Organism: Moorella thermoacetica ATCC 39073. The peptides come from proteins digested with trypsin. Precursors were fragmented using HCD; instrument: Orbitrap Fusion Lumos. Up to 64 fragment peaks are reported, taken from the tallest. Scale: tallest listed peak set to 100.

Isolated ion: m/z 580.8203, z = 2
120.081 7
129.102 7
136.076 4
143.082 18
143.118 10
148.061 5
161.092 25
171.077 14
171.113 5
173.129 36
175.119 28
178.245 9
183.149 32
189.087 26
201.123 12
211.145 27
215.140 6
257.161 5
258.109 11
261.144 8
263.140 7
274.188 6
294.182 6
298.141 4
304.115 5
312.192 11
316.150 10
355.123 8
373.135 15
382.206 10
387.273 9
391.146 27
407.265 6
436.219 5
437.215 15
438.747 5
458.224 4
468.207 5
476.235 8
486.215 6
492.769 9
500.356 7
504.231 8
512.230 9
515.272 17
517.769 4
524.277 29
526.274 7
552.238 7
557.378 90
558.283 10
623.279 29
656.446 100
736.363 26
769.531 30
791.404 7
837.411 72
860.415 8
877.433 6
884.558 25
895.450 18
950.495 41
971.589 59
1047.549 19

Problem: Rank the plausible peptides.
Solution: IPLTIADFDR
Match confidence: 0.99

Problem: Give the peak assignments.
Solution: 120.081 = F immonium; 175.119 = y1; 183.149 = a2; 211.145 = b2; 294.182 = int. PLT-H2O; 312.192 = int. PLT; 407.265 = b4-H2O; 437.215 = y3; 515.272 = y9-H2O++; 524.277 = y9++; 552.238 = y4; 623.279 = y5; 736.363 = y6; 837.411 = y7; 950.495 = y8; 1047.549 = y9
Probable co-eluting peptide: STSDIVGLIVR (2+, m/z 580.34): 189.087 = b2; 274.188 = y2; 387.273 = y3; 391.146 = b4; 500.356 = y4; 504.231 = b5; 557.378 = y5; 656.446 = y6; 769.531 = y7; 884.558 = y8; 971.589 = y9